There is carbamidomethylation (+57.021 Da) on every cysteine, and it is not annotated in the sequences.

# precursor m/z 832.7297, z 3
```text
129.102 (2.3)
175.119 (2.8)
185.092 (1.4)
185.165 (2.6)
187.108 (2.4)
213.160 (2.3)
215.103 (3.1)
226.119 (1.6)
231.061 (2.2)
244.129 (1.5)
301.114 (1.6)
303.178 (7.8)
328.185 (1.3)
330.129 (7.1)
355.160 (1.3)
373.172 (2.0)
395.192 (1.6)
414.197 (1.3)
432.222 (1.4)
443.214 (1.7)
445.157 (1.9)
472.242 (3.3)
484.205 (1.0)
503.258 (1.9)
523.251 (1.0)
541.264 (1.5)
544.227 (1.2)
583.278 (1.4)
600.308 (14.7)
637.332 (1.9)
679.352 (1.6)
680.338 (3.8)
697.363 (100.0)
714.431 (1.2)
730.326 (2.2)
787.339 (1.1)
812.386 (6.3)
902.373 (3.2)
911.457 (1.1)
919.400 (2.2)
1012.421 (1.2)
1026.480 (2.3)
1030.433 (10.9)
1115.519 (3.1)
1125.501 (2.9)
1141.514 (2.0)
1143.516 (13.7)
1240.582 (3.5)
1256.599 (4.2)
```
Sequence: DKEVEEGDQIIVDDVDPPAEQR (very high, 99%)
Mods: none; Chemical formula: C104H166N28O43; Precursor mass error: +0.4 ppm; Intensity explained: 94%; Bond coverage: 18 of 21; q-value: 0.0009; Observed mass: 2495.167 Da; Residues the ladder does not order: D1-K2, G7-D8
Assignments: {"y6": 697.363, "y5": 600.308, "b10": 1143.516, "b9": 1030.433, "y2": 303.178, "int(VDD)": 330.129, "y7": 812.386, "b11": 1256.599, "y6-NH3": 680.338, "y11": 1240.582, "b4": 472.242, "b8": 902.373, "int(VD)": 215.103, "a10": 1115.519, "b10-H2O": 1125.501, "y1": 175.119, "int(IV-CO)": 185.165, "int(VD-CO)": 187.108, "y9": 1026.480, "int(IV)": 213.160, "b6": 730.326, "int(DD)": 231.061, "b3": 373.172, "y10": 1141.514, "int(DDVD)": 445.157, "y4": 503.258, "int(IVDD)": 443.214, "int(GDQ)": 301.114, "b2-H2O": 226.119, "int(PPAE)": 395.192, "y6-H2O": 679.352, "b2": 244.129, "y3": 432.222, "b5-H2O": 583.278, "int(GDQI)": 414.197, "b3-H2O": 355.160, "int(IVD)": 328.185, "b9-H2O": 1012.421, "y8": 911.457, "int(PPAEQ)": 523.251}

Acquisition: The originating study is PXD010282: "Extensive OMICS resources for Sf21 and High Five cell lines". Organisms in this study: Spodoptera frugiperda and Trichoplusia ni. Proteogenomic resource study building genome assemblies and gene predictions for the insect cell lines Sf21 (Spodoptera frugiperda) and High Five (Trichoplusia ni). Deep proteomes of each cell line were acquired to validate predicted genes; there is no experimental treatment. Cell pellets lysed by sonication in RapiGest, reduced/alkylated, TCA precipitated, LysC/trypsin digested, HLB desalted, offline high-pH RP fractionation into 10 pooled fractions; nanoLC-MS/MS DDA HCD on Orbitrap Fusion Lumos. For digestion, trypsin was used. Multiply charged fragments may be listed at their singly charged m/z, since the data were charge-deconvoluted.